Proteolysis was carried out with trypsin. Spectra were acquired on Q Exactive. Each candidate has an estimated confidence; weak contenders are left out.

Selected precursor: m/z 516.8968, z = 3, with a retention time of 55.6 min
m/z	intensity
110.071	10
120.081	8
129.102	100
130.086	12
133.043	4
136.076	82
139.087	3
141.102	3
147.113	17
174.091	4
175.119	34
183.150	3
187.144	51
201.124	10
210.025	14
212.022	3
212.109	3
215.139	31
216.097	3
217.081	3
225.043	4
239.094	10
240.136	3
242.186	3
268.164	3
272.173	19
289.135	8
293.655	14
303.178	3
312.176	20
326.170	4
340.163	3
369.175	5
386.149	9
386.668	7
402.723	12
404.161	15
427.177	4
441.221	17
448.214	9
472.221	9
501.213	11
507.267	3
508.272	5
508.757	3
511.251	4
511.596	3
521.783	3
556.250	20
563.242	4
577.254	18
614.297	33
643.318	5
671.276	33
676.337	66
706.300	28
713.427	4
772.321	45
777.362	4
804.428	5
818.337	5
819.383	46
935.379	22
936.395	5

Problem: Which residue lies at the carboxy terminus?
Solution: R, arginine.

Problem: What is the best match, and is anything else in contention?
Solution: C(+57.02)KDPLYTDDEHR
Confidence: confident, 99%
Runners-up: none

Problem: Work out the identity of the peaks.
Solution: 175.119: y1 | 312.176: y2 | 441.221: y3 | 556.250: y4 | 671.276: y5 | 772.321: y6 | 386.668: y6++ | 935.379: y7 | 289.135: b2 | 404.161: b3 | 501.213: b4 | 614.297: b5 | 777.362: b6 | 212.109: y3-H2O++ | 386.149: b3-H2O | 133.043: a1 | 326.170: internal DPL | 110.071: imm. H | 136.076: imm. Y